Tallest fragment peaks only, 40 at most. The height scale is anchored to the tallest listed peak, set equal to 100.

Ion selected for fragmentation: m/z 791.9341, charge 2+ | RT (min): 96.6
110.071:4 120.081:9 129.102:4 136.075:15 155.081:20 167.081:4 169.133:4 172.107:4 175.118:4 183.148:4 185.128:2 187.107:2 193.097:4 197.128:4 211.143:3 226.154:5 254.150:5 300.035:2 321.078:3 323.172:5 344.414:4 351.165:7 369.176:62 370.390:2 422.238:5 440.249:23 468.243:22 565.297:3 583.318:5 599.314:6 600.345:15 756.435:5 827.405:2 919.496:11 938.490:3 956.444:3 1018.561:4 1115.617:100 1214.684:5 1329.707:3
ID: PGVDVPVYGVPINTR (99%)
Mods: none
Formula: C72H115N19O21
Monoisotopic mass: 1581.8515 Da
Fragment matches: y1 at 175.12, y5 at 600.35, y7 at 756.44, y8 at 919.50, y9 at 1018.56, y10 at 1115.62, y11 at 1214.68, y12 at 1329.71, b2 at 155.08, b3 at 254.15, b4 at 369.18, b5 at 468.24, b6 at 565.30, y5-17 at 583.32, b4-18 at 351.17, a3 at 226.15, a5 at 440.25, internal VP-28 at 169.13, internal PI-28 at 183.15, internal VP at 197.13, internal PI at 211.14, immonium Y at 136.08

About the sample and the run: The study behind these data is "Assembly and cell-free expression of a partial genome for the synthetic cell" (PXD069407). Conditions of this sample: material: cell-free expression reaction (PURE system); time: 16 h at 37 °C; extract: tryptic digest. Peptides were generated by digestion with trypsin. Instrument of acquisition: Q Exactive.